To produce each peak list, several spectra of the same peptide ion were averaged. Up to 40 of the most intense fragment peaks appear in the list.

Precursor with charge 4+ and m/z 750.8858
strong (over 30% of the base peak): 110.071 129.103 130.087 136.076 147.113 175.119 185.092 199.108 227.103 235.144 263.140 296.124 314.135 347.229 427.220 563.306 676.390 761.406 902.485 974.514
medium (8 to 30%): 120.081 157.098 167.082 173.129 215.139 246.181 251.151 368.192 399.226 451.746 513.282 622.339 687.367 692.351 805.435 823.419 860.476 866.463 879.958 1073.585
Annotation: 147.113 [y1], 246.181 [y2], 347.229 [y3], 563.306 [y5], 676.390 [y6], 805.435 [y7], 902.485 [y8], 451.746 [y8^2], 263.140 [b2], 513.282 [b4], 823.419 [b14^2], 879.958 [b15^2], 129.103 [y1-H2O], 130.087 [y1-NH3], 235.144 [a2], 199.108 [int PE-CO], 227.103 [int PE], 251.151 [int LH], 427.220 [int PEIS], 110.071 [immonium H], 136.076 [immonium Y]
Putative peptide: YVLHHADKPNLYHGLPENPEISETVK, strong
PTMs: none
Monoisotopic mass: 2999.5141 Da
Intensity explained: 60%
Bonds covered: 11 of 25
From protein: Formate dehydrogenase-O iron-sulfur subunit (fdoH, P0AAJ5)
Species: Escherichia coli
Order not shown by the fragments: Y1-V2, L3-H4, H5-G14, P16-N18, S22-E23

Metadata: Sample source (organism): Escherichia coli. How were the ions fragmented? By HCD.